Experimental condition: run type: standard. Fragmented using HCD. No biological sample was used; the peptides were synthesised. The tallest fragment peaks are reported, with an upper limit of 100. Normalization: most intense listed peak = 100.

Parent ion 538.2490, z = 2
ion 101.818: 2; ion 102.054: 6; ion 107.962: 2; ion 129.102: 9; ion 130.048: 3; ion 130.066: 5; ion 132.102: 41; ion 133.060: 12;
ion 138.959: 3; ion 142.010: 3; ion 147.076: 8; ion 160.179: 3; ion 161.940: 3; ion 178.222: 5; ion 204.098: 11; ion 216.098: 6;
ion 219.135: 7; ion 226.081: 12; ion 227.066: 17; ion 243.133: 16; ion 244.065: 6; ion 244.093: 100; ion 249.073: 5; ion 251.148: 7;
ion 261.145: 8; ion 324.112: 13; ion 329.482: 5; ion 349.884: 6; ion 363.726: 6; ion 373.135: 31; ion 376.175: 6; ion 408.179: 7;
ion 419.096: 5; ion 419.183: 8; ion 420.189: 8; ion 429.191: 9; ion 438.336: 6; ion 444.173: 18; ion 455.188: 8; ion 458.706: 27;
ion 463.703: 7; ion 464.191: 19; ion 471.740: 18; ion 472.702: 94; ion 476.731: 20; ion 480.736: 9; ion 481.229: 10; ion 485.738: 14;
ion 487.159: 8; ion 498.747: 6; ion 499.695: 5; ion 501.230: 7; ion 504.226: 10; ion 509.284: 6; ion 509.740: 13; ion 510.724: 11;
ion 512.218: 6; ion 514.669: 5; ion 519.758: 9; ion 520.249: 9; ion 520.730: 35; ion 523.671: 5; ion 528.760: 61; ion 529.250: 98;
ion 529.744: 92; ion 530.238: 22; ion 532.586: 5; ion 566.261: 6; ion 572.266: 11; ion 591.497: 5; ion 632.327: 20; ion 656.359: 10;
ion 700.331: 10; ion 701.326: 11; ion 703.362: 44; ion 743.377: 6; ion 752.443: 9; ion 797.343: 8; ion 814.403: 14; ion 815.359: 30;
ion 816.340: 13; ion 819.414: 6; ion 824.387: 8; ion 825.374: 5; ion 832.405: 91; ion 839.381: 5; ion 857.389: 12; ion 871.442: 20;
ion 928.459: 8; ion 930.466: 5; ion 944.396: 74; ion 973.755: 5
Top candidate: DQEAKQDEL
ID confidence: 99%
Formula: C43H70N12O20; Error: +0.5 ppm; Cleavages seen: 8 of 8; Measured neutral mass: 1074.483 Da; Residues whose order the peaks leave open: none
Ion assignments: 102.054: imm(E), 132.102: y1, 216.098: a2, 226.081: b2-H2O, 227.066: b2-NH3, 243.133: y2-H2O, 244.093: b2, 261.145: y2, 373.135: b3, 376.175: y3, 408.179: b7++, 444.173: b4, 464.191: b8-NH3++, 472.702: b8++, 480.736: y8++, 501.230: internal KQDE, 504.226: y4, 572.266: b5, 632.327: y5, 700.331: b6, 703.362: y6, 797.343: b7-H2O, 815.359: b7, 832.405: y7, 944.396: b8